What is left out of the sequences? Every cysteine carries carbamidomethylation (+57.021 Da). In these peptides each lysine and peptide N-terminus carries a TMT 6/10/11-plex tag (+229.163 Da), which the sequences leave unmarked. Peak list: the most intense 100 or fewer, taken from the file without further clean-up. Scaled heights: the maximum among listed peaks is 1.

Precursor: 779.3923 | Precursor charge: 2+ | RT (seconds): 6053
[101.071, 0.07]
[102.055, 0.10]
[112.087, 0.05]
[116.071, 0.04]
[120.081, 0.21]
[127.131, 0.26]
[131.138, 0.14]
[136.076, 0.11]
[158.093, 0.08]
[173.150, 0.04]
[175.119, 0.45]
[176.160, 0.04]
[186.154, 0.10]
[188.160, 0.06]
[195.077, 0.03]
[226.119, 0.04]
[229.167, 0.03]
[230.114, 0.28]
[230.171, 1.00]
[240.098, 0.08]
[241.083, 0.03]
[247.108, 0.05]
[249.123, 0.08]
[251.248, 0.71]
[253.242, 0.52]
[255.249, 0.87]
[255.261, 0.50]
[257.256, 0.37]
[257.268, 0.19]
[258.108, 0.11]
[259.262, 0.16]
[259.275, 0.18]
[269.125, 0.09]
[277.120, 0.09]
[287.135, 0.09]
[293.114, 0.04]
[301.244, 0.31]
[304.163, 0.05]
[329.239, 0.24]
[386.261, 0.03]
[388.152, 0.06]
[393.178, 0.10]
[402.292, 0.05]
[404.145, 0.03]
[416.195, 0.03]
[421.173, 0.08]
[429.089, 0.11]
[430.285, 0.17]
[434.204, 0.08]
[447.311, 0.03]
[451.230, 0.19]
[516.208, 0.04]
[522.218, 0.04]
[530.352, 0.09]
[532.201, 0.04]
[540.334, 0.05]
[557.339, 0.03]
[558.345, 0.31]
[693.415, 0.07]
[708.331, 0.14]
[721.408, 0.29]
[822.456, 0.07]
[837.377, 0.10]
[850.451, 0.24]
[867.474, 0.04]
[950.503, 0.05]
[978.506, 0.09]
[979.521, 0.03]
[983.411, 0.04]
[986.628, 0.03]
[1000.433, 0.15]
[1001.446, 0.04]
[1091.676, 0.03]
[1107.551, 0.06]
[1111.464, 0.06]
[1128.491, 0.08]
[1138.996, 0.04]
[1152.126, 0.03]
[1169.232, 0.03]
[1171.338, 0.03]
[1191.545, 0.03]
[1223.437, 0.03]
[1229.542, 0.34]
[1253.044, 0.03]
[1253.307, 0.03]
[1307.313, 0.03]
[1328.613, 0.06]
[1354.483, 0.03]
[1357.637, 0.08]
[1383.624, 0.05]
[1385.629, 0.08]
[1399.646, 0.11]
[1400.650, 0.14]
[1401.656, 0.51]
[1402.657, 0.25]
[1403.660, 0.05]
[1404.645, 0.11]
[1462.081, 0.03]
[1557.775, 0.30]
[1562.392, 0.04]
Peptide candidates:
1. VTQYEQEFER - secure, 99%
Modified residues: only the fixed ones | Calculated monoisotopic mass: 1556.7674 Da | Precursor mass error: +1.7 ppm | Explained intensity: 47% | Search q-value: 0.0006 | Organism: Cyprinodon variegatus | Measured neutral mass: 1556.770 Da
Assigned peaks: 101.07 is Imm-Q; 102.06 is Imm-E; 112.09 is Imm-R-17; 120.08 is Imm-F; 127.13 is reporter; 131.14 is reporter; 136.08 is Imm-Y; 158.09 is y1-17; 175.12 is y1; 230.17 is whole tag; 287.14 is y2-17; 301.24 is a1; 304.16 is y2; 329.24 is b1; 393.18 is TQY internal; 402.29 is a2; 421.17 is QYE internal; 430.29 is b2; 434.20 is y3-17; 451.23 is y3; 522.22 is TQYE internal; 530.35 is a3; 540.33 is b3-18; 558.35 is b3; 693.42 is a4; 708.33 is y5; 721.41 is b4; 822.46 is a5; 837.38 is y6; 850.45 is b5; 978.51 is b6; 983.41 is y7-17; 1000.43 is y7; 1107.55 is b7; 1111.46 is y8-17; 1128.49 is y8; 1229.54 is y9; 1557.78 is p

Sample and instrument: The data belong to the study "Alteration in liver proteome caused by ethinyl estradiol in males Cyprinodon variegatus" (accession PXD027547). Organism: Cyprinodon variegatus. Experimental condition: run type: fraction series; material: liver; sex: male; TMT mix: 5 ethinyl estradiol 100 ng/L pools and 5 solvent control (DMSO) pools; time: 7 days exposure. Proteins were cut into peptides with trypsin. Measurements were performed with LTQ Orbitrap Elite as the instrument.